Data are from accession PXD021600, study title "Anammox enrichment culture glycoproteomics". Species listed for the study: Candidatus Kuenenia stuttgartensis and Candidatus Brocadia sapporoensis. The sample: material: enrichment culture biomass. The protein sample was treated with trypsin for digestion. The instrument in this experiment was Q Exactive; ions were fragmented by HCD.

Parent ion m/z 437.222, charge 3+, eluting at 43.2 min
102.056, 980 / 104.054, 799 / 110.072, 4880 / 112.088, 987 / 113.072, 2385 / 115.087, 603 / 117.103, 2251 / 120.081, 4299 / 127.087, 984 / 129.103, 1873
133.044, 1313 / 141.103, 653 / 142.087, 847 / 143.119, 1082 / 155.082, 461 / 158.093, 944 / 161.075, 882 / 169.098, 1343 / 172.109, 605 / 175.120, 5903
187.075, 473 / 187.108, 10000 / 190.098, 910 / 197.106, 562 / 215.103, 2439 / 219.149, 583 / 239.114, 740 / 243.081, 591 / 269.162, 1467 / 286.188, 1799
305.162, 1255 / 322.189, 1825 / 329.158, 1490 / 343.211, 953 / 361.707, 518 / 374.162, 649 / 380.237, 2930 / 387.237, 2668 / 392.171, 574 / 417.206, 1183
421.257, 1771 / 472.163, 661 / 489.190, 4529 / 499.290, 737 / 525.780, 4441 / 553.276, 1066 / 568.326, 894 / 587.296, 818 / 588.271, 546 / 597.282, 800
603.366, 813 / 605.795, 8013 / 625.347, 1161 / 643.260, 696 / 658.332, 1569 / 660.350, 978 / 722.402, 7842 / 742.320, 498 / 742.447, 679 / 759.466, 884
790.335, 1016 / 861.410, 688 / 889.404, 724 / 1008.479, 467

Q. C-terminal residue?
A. R, arginine.

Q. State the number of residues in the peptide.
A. The peptide is 11 residues long.

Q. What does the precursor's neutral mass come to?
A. 1308.644 Da, found by subtracting 1.00728 from the m/z and multiplying the difference by 3.

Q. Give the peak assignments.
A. 175.120 -> y1, 322.189 -> y2, 421.257 -> y3, 568.326 -> y4, 625.347 -> y5, 722.402 -> y6, 361.707 -> y6^2, 525.780 -> y9^2, 605.795 -> y10^2, 889.404 -> b8, 158.093 -> y1-NH3, 305.162 -> y2-NH3, 597.282 -> y10-NH3^2, 861.410 -> a8, 329.158 -> internal GRD, 374.162 -> internal C(+57.02)GR, 489.190 -> internal C(+57.02)GRD, 112.088 -> imm R-NH3, 120.081 -> imm F, 133.044 -> imm C(cam)

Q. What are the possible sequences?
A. VC(+57.02)GRDPGFVFR - 0.99

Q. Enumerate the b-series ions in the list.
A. b8.

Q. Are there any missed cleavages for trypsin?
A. Cleavage was missed after R4, for a total of 1.

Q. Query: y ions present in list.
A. y1, y2, y3, y4, y5, y6, y9 and y10.

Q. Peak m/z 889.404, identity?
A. The peak at m/z 889.404 belongs to b8, i.e. the first 8 residues (VCGRDPGF), charge 1+.